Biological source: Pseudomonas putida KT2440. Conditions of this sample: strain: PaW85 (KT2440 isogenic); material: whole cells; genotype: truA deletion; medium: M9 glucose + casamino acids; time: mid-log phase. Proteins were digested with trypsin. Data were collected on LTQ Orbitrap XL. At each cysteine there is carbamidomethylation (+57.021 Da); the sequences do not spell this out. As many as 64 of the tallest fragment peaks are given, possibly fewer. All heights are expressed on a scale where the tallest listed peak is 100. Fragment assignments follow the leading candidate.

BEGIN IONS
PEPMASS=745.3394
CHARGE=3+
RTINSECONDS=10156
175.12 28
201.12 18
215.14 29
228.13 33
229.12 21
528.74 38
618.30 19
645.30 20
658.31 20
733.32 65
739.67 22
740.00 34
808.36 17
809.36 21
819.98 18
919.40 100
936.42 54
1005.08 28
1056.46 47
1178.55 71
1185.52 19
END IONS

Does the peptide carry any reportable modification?
No modifications to list.

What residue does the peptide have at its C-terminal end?
Arginine, written R.

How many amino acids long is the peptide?
Length: 16 residues.

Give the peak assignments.
ion	m/z
y1	175.12
y7²⁺	528.74
y4	618.30
b5	645.30
b10²⁺	658.31
y5	733.32
precursor-NH3³⁺	739.67
precursor-NH3³⁺ M+1	740.00
b6	808.36
y6	919.40
b7	936.42
y7	1056.46
b9	1178.55
y8	1185.52

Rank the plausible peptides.
RPEDFYQIEHWDEWQR
Estimated probability: 0.99

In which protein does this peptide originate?
Oxidoreductase, iron-sulfur-binding (PP_5212, Q88CG9), residues 231 to 246.

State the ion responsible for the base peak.
Assignment for m/z 919.40: y6, i.e. the last 6 residues (WDEWQR), charge 1+.

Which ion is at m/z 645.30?
The m/z 645.30 peak is b5, meaning the first 5 residues (RPEDF), charge 1+.